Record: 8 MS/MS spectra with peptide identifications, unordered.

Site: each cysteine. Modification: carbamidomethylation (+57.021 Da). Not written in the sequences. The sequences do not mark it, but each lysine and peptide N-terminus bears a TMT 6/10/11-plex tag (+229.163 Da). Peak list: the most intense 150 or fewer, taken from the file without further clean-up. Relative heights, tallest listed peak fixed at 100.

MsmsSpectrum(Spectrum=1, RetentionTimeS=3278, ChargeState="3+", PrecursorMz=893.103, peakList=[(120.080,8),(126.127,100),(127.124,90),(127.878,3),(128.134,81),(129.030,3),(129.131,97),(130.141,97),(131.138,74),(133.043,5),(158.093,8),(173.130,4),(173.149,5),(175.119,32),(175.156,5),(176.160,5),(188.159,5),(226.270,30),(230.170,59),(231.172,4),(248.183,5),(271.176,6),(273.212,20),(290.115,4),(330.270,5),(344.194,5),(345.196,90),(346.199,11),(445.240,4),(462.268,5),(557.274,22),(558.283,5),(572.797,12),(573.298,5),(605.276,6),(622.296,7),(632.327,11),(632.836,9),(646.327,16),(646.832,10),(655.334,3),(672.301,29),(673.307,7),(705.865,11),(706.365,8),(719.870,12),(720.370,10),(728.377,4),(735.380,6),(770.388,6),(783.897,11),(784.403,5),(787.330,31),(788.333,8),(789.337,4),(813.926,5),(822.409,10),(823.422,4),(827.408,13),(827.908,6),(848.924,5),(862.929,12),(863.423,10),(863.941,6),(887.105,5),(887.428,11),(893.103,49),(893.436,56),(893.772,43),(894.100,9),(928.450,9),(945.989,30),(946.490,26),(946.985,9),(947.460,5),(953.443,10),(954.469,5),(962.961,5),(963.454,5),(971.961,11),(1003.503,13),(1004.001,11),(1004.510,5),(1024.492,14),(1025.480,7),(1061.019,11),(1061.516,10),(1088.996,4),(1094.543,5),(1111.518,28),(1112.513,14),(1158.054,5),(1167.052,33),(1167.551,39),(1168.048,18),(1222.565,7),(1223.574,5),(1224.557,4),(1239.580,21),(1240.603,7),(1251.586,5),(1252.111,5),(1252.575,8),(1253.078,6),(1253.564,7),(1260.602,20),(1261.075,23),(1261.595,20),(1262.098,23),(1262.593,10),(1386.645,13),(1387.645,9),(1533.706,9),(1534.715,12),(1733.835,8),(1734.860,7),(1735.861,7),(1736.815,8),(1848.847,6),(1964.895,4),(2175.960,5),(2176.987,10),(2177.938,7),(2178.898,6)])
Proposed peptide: DPDDDKFFQSAMSICSSLR, probability 99%
Calculated monoisotopic mass: 2676.2929 Da
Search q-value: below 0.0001
Order taken from the database: P2-D3, S16-L18
Assignments: 120.080 immonium F, 126.127 reporter, 127.124 reporter, 128.134 reporter, 129.131 reporter, 130.141 reporter, 131.138 reporter, 133.043 immonium C(cam), 158.093 y1-NH3, 175.119 y1, 230.170 whole tag, 231.172 whole tag isotope, 271.176 y2-NH3, 290.115 internal-SAM, 345.196 b1, 346.199 b1 isotope, 445.240 y4-NH3, 462.268 y4, 557.274 b3, 572.797 b6++, 573.298 b6++ isotope, 605.276 y5-NH3, 622.296 y5, 646.327 b7++, 646.832 b7++ isotope, 672.301 b4, 673.307 b4 isotope, 719.870 b8++, 720.370 b8++ isotope, 735.380 y6, 783.897 b9++, 784.403 b9++ isotope, 787.330 b5, 788.333 b5 isotope, 789.337 b5 2nd isotope, 822.409 y7, 827.408 b10++, 827.908 b10++ isotope, 862.929 b11++, 863.423 b11++ isotope, 887.105 parent-H2O+++, 887.428 parent-NH3+++, 893.103 parent+++, 893.436 parent+++ isotope, 893.772 parent+++ 2nd isotope, 894.100 parent+++ 3rd isotope, 928.450 b12++, 945.989 y14++, 946.490 y14++ isotope, 946.985 y14++ 2nd isotope, 947.460 internal-PDDDKF, 953.443 y8, 962.961 b13-H2O++, 963.454 b13-H2O++ isotope, 971.961 b13++, 1003.503 y15++, 1004.001 y15++ isotope, 1004.510 y15++ 2nd isotope, 1024.492 y9, 1061.019 y16++, 1061.516 y16++ isotope, 1111.518 y10, 1112.513 y10 isotope, 1158.054 y18-H2O++, 1167.052 y18++, 1167.551 y18++ isotope, 1168.048 y18++ 2nd isotope, 1222.565 y11-NH3, 1223.574 y11-NH3 isotope, 1239.580 y11, 1252.111 b18++, 1386.645 y12, 1387.645 y12 isotope, 1533.706 y13, 1534.715 y13 isotope

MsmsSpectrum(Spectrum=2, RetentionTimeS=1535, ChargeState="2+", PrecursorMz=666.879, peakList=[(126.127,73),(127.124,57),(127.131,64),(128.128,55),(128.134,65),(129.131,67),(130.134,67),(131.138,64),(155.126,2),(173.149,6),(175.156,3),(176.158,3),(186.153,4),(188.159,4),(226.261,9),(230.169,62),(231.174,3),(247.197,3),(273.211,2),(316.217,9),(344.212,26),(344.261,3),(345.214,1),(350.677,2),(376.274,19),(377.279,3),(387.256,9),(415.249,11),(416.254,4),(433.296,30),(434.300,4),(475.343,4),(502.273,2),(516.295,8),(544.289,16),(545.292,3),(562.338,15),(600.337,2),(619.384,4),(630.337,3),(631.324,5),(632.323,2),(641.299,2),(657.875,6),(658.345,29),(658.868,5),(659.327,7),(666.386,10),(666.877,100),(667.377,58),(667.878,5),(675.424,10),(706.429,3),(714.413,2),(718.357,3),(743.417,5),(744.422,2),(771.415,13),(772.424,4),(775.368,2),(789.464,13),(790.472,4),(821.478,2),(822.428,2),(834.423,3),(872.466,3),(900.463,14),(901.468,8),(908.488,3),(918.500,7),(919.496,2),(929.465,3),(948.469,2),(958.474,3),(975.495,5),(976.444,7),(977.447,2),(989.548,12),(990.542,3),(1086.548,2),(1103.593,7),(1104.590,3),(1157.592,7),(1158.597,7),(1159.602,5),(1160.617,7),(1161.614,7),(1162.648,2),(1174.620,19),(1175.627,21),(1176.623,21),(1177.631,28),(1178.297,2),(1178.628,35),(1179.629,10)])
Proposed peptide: NAENLEGK, probability 99%
Calculated monoisotopic mass: 1331.7451 Da
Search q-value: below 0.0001
Order taken from the database: none
Assignments: 126.127 reporter, 127.124 reporter, 127.131 reporter, 128.128 reporter, 128.134 reporter, 129.131 reporter, 130.134 reporter, 131.138 reporter, 230.169 whole tag, 231.174 whole tag isotope, 316.217 a1, 344.212 b1, 345.214 b1 isotope, 376.274 y1, 377.279 y1 isotope, 387.256 a2, 415.249 b2, 416.254 b2 isotope, 433.296 y2, 434.300 y2 isotope, 516.295 a3, 544.289 b3, 545.292 b3 isotope, 562.338 y3, 630.337 a4, 641.299 b4-NH3, 657.875 parent-H2O++, 658.345 b4, 666.877 parent++, 667.377 parent++ isotope, 667.878 parent++ 2nd isotope, 675.424 y4, 771.415 b5, 772.424 b5 isotope, 789.464 y5, 790.472 y5 isotope, 872.466 a6, 900.463 b6, 901.468 b6 isotope, 918.500 y6, 919.496 y6 isotope, 989.548 y7

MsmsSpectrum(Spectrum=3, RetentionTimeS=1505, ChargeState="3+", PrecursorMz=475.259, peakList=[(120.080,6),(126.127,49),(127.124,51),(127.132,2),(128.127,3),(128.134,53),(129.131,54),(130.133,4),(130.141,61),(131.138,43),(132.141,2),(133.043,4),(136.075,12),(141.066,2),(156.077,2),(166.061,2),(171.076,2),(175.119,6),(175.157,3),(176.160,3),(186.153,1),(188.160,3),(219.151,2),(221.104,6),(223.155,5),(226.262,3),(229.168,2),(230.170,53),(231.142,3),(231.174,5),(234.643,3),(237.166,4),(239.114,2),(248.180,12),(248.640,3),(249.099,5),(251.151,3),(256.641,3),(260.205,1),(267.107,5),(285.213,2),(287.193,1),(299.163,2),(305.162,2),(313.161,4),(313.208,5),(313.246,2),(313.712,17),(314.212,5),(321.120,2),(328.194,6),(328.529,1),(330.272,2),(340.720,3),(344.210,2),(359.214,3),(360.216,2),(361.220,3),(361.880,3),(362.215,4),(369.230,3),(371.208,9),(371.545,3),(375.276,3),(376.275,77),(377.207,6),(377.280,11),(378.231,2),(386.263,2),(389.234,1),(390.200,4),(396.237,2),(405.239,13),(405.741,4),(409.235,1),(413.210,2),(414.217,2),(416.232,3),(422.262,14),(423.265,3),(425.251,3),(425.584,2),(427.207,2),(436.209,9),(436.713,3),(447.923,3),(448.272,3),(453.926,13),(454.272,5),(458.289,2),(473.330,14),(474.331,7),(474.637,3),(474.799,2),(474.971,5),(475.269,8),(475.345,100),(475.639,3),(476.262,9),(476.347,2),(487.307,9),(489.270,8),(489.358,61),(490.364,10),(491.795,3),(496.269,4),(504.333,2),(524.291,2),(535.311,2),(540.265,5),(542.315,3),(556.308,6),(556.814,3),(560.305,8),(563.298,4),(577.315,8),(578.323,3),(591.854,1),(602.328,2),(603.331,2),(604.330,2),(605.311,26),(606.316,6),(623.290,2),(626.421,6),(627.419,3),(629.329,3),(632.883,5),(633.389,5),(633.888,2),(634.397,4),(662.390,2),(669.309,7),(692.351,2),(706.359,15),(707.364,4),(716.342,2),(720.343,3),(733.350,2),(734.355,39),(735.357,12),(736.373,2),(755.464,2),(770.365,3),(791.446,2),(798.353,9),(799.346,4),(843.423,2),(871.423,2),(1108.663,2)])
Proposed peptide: M[Oxidation]YEEHLK, probability 99%
Calculated monoisotopic mass: 1422.7583 Da
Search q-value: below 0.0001
Order taken from the database: none
Assignments: 126.127 reporter, 127.124 reporter, 127.132 reporter, 128.127 reporter, 128.134 reporter, 129.131 reporter, 130.133 reporter, 130.141 reporter, 131.138 reporter, 132.141 reporter isotope, 136.075 immonium Y, 230.170 whole tag, 231.174 whole tag isotope, 313.712 y3++, 314.212 y3++ isotope, 369.230 y4-H2O++, 376.275 y1, 377.207 b1, 377.280 y1 isotope, 378.231 y4++, 453.926 parent-CH4SO+++, 489.358 y2, 490.364 y2 isotope, 524.291 y6++, 540.265 b2, 605.311 b3-CH4SO, 606.316 b3-CH4SO isotope, 626.421 y3, 627.419 y3 isotope, 669.309 b3, 734.355 b4-CH4SO, 735.357 b4-CH4SO isotope, 755.464 y4, 798.353 b4

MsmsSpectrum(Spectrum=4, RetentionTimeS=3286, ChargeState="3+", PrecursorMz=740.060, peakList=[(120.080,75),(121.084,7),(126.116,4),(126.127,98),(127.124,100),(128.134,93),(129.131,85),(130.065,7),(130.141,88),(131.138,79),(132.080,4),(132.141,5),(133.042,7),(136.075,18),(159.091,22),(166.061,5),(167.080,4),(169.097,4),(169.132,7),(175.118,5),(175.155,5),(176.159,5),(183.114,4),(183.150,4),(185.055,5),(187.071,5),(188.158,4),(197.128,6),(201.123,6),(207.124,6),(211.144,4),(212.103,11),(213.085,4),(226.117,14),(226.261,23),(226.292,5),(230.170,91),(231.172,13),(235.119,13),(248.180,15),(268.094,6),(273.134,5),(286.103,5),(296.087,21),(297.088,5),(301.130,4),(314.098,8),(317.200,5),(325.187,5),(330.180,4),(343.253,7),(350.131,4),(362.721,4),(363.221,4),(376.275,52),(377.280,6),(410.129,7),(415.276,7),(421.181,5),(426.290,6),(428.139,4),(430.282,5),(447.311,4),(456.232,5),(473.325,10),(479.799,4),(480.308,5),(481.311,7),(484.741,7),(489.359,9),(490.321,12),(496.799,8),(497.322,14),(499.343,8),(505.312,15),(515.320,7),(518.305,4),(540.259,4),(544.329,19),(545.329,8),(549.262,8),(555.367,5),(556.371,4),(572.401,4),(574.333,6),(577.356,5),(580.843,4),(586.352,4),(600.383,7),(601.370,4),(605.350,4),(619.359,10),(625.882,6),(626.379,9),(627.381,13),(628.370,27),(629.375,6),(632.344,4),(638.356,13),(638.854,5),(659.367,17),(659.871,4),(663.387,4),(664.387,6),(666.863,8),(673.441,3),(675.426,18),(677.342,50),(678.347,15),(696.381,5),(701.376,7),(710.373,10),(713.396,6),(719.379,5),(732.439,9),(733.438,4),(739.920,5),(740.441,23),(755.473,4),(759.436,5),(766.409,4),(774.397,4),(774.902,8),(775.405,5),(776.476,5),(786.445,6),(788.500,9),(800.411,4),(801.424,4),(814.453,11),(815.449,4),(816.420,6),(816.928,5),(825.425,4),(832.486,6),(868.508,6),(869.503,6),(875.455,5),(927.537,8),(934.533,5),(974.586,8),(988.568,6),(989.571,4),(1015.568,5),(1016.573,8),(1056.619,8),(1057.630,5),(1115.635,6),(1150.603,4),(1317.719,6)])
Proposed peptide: AGFGDPHGEFWLGLEK, probability 99%
Calculated monoisotopic mass: 2217.1624 Da
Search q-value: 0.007
Order taken from the database: A1-D5, G13-L14
Assignments: 120.080 immonium F, 121.084 immonium F isotope, 126.116 reporter, 126.127 reporter, 127.124 reporter, 128.134 reporter, 129.131 reporter, 130.141 reporter, 131.138 reporter, 132.141 reporter isotope, 159.091 immonium W, 230.170 whole tag, 231.172 whole tag isotope, 376.275 y1, 377.280 y1 isotope, 421.181 internal-PHGE, 456.232 b7++, 484.741 b8++, 505.312 y2, 540.259 b9-H2O++, 549.262 b9++, 600.383 y3-H2O, 601.370 y3-NH3, 675.426 y4, 677.342 b5, 678.347 b5 isotope, 774.397 b6, 788.500 y5, 974.586 y6

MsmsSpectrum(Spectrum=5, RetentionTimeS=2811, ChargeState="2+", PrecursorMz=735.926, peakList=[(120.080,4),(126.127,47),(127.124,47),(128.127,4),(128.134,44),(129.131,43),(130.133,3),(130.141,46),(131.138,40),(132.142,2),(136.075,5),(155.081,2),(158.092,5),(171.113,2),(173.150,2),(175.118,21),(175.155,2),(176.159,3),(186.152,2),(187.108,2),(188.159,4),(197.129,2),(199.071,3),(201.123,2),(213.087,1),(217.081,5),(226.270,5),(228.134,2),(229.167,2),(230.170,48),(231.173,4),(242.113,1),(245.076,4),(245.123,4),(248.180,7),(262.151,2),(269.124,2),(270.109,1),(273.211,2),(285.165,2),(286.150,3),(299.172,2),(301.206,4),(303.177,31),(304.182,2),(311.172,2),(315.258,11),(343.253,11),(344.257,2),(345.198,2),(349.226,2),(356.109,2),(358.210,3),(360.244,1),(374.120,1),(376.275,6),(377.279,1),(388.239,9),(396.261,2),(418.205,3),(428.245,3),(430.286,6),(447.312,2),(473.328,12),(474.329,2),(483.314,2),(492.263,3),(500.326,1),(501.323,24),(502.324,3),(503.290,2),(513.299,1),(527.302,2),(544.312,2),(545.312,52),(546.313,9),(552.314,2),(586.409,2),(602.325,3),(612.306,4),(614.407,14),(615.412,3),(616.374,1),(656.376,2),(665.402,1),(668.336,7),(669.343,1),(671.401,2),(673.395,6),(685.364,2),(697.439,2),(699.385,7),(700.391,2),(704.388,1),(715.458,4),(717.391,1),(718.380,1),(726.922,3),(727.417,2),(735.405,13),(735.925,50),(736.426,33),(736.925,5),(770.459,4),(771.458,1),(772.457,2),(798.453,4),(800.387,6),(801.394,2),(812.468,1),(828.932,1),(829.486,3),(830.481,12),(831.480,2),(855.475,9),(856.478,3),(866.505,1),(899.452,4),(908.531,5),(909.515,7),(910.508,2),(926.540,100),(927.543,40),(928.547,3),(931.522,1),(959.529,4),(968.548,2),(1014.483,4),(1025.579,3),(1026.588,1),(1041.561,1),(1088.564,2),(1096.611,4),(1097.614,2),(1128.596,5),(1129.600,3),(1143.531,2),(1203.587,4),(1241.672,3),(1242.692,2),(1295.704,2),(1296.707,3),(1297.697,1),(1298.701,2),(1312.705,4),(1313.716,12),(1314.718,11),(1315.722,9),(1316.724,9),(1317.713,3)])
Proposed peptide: LSDPGVGLGALSR, probability 99%
Calculated monoisotopic mass: 1469.8405 Da
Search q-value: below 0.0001
Order taken from the database: none
Assignments: 126.127 reporter, 127.124 reporter, 128.127 reporter, 128.134 reporter, 129.131 reporter, 130.133 reporter, 130.141 reporter, 131.138 reporter, 132.142 reporter isotope, 155.081 internal-PG, 158.092 y1-NH3, 171.113 internal-GL, 175.118 y1, 201.123 internal-LS, 213.087 internal-DP, 228.134 internal-GLG, 230.170 whole tag, 231.173 whole tag isotope, 245.123 y2-NH3, 262.151 y2, 270.109 internal-DPG, 299.172 internal-GLGA, 311.172 internal-PGVG, 315.258 a1, 343.253 b1, 344.257 b1 isotope, 358.210 y3-NH3, 430.286 b2, 503.290 y5, 527.302 b3-H2O, 545.312 b3, 546.313 b3 isotope, 616.374 y6, 656.376 y7-NH3, 673.395 y7, 699.385 b5, 700.391 b5 isotope, 726.922 parent-H2O++, 727.417 parent-H2O++ isotope, 735.925 parent++, 736.426 parent++ isotope, 736.925 parent++ 2nd isotope, 770.459 a6, 771.458 a6 isotope, 772.457 y8, 798.453 b6, 812.468 y9-NH3, 829.486 y9, 855.475 b7, 856.478 b7 isotope, 908.531 y10-H2O, 909.515 y10-NH3, 926.540 y10, 927.543 y10 isotope, 928.547 y10 2nd isotope, 968.548 b8, 1025.579 b9, 1026.588 b9 isotope, 1041.561 y11, 1096.611 b10, 1097.614 b10 isotope, 1128.596 y12, 1129.600 y12 isotope

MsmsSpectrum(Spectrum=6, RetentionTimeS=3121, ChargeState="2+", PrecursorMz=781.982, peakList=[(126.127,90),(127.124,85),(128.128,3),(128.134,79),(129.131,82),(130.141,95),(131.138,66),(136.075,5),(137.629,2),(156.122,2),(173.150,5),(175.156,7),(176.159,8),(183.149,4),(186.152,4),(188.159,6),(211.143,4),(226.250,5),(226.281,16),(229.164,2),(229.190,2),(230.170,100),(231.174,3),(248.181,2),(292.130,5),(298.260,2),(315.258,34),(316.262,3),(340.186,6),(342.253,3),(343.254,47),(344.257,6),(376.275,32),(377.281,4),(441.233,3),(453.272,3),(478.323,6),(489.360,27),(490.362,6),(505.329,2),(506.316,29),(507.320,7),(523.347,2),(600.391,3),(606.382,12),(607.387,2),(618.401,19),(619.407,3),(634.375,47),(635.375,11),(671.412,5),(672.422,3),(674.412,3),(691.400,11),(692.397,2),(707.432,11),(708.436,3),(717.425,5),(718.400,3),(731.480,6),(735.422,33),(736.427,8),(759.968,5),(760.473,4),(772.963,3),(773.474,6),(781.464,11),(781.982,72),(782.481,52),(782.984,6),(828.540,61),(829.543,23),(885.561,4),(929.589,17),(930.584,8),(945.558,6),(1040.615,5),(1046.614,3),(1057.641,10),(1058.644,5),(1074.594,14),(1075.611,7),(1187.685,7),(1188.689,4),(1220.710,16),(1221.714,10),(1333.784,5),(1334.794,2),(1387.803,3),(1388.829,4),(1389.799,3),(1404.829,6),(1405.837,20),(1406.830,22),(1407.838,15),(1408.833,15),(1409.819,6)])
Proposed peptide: LYQTPLELK, probability 99%
Calculated monoisotopic mass: 1561.9485 Da
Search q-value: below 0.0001
Order taken from the database: none
Assignments: 126.127 reporter, 127.124 reporter, 128.128 reporter, 128.134 reporter, 129.131 reporter, 130.141 reporter, 131.138 reporter, 136.075 immonium Y, 183.149 internal-PL-CO, 211.143 internal-PL, 230.170 whole tag, 231.174 whole tag isotope, 292.130 internal-YQ, 315.258 a1, 316.262 a1 isotope, 340.186 internal-PLE, 343.254 b1, 344.257 b1 isotope, 376.275 y1, 377.281 y1 isotope, 441.233 internal-TPLE, 453.272 internal-PLEL, 478.323 a2, 489.360 y2, 490.362 y2 isotope, 506.316 b2, 507.320 b2 isotope, 600.391 y3-H2O, 606.382 a3, 607.387 a3 isotope, 618.401 y3, 619.407 y3 isotope, 634.375 b3, 635.375 b3 isotope, 707.432 a4, 708.436 a4 isotope, 718.400 b4-NH3, 731.480 y4, 735.422 b4, 736.427 b4 isotope, 773.474 parent-NH3++, 781.982 parent++, 782.481 parent++ isotope, 782.984 parent++ 2nd isotope, 828.540 y5, 829.543 y5 isotope, 929.589 y6, 930.584 y6 isotope, 945.558 b6, 1040.615 y7-NH3, 1046.614 a7, 1057.641 y7, 1058.644 y7 isotope, 1074.594 b7, 1187.685 b8, 1188.689 b8 isotope, 1220.710 y8, 1221.714 y8 isotope

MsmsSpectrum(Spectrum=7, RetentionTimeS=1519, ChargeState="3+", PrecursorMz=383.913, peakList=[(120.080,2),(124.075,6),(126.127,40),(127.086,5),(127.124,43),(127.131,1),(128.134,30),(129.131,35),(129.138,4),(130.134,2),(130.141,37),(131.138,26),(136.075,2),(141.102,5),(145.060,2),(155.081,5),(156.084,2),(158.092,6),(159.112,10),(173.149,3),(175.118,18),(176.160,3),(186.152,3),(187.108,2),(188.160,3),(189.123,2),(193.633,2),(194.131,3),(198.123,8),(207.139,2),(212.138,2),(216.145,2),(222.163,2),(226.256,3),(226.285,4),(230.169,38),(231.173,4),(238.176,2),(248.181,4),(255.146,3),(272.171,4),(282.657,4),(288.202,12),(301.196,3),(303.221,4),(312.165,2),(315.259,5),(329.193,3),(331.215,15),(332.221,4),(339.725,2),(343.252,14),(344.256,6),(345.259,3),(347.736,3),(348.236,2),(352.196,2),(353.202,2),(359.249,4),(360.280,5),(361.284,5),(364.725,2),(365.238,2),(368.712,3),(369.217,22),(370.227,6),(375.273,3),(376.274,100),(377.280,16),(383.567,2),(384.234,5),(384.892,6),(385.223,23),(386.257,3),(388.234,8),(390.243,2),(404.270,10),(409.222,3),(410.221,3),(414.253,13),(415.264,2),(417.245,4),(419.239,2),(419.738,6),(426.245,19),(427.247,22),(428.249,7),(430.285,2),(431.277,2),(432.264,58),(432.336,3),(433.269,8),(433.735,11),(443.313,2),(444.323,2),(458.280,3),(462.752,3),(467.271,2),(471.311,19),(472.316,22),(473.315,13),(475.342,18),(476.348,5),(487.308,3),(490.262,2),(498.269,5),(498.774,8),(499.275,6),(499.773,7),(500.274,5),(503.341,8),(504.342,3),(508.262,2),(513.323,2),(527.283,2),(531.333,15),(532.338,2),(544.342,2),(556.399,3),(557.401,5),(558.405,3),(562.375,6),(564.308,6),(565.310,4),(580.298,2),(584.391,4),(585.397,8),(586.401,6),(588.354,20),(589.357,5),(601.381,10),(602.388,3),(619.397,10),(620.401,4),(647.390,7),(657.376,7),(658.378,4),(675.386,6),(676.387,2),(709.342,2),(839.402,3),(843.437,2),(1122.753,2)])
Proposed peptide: TTVGSVK, probability 99%
Calculated monoisotopic mass: 1148.7171 Da
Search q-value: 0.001
Order taken from the database: none
Assignments: 126.127 reporter, 127.124 reporter, 127.131 reporter, 128.134 reporter, 129.131 reporter, 129.138 reporter, 130.134 reporter, 130.141 reporter, 131.138 reporter, 145.060 internal-GS, 159.112 internal-SV-CO, 187.108 internal-SV, 207.139 y4+++, 230.169 whole tag, 231.173 whole tag isotope, 238.176 y2++, 301.196 y4-H2O++, 303.221 a1, 331.215 b1, 332.221 b1 isotope, 359.249 y1-NH3, 376.274 y1, 377.280 y1 isotope, 404.270 a2, 414.253 b2-H2O, 432.264 b2, 433.269 b2 isotope, 475.342 y2, 476.348 y2 isotope, 503.341 a3, 504.342 a3 isotope, 513.323 b3-H2O, 531.333 b3, 532.338 b3 isotope, 562.375 y3, 588.354 b4, 589.357 b4 isotope, 601.381 y4-H2O, 602.388 y4-H2O isotope, 619.397 y4, 620.401 y4 isotope, 647.390 a5, 657.376 b5-H2O, 658.378 b5-H2O isotope, 675.386 b5, 676.387 b5 isotope

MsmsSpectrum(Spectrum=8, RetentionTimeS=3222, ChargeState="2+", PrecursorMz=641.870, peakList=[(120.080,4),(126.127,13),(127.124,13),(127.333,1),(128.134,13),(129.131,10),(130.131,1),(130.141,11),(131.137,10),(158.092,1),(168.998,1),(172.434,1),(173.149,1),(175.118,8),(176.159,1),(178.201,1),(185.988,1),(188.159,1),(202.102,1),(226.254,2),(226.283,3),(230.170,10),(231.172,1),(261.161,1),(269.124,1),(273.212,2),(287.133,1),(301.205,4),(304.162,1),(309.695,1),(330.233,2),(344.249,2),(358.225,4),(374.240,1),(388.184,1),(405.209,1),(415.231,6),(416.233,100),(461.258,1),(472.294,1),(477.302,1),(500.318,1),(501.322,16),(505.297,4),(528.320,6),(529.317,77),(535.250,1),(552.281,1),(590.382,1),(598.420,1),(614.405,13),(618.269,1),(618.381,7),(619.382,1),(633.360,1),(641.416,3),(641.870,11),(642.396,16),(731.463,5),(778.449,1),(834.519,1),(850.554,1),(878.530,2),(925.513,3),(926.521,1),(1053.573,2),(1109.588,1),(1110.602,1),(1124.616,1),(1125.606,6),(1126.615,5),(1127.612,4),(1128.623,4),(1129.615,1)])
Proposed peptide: QFLLFTER, probability 90%
Calculated monoisotopic mass: 1281.7284 Da
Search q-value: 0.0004
Order taken from the database: none
Assignments: 120.080 immonium F, 126.127 reporter, 127.124 reporter, 128.134 reporter, 129.131 reporter, 130.131 reporter, 130.141 reporter, 131.137 reporter, 158.092 y1-NH3, 175.118 y1, 230.170 whole tag, 231.172 whole tag isotope, 287.133 y2-NH3, 304.162 y2, 330.233 a1, 358.225 b1, 388.184 y3-NH3, 405.209 y3, 477.302 a2, 505.297 b2, 535.250 y4-NH3, 552.281 y4, 590.382 a3, 618.381 b3, 619.382 b3 isotope, 633.360 parent-NH3++, 641.870 parent++, 731.463 b4, 778.449 y6, 878.530 b5, 925.513 y7, 926.521 y7 isotope

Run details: Sample source (organism): Homo sapiens. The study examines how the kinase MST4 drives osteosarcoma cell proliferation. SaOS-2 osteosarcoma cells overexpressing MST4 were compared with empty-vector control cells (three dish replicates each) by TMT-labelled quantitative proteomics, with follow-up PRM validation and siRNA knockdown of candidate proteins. The sample: strain: SaOS-2; material: osteosarcoma cells; tmt mix: MST4 overexpression and empty vector control, three replicates each. Protease used: trypsin. Instrument: Orbitrap Fusion (fragmentation by HCD).